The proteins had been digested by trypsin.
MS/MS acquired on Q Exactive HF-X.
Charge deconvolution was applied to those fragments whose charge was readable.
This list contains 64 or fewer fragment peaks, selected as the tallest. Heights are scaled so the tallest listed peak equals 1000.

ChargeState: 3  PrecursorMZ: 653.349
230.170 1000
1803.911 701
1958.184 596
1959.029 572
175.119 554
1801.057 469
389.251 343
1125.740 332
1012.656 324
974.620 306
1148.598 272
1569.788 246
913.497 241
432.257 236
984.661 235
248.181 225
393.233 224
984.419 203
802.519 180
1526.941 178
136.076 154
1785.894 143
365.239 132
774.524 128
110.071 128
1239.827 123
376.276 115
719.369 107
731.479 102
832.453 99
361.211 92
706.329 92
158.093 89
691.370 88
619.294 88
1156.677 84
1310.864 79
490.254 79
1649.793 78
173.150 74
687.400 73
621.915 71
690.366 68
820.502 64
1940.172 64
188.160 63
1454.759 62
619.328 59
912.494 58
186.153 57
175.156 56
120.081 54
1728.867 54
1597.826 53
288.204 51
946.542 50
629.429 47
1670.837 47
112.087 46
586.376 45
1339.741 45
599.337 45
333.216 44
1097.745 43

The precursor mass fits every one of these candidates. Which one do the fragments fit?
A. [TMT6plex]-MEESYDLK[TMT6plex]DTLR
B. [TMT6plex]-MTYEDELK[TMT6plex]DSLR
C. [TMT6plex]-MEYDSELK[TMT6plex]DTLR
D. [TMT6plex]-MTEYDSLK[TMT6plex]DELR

Candidate A. The b and y ion matches total 14 for A, 6 for B, 11 for C and 5 for D.

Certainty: 99%
Fragment annotation: 175.119 [y1], 288.204 [y2], 389.251 [y3], 974.620 [y6], 1339.741 [y9], 1597.826 [y11], 361.211 [b1], 490.254 [b2], 619.294 [b3], 706.329 [b4], 984.419 [b6], 1454.759 [b8], 1569.788 [b9], 1670.837 [b10], 158.093 [y1-NH3], 719.369 [b8-NH3++], 333.216 [a1], 586.376 [int(DLK[TMT6plex])], 112.087 [Imm-R-NH3], 136.076 [Imm-Y], 230.170 [intact tag]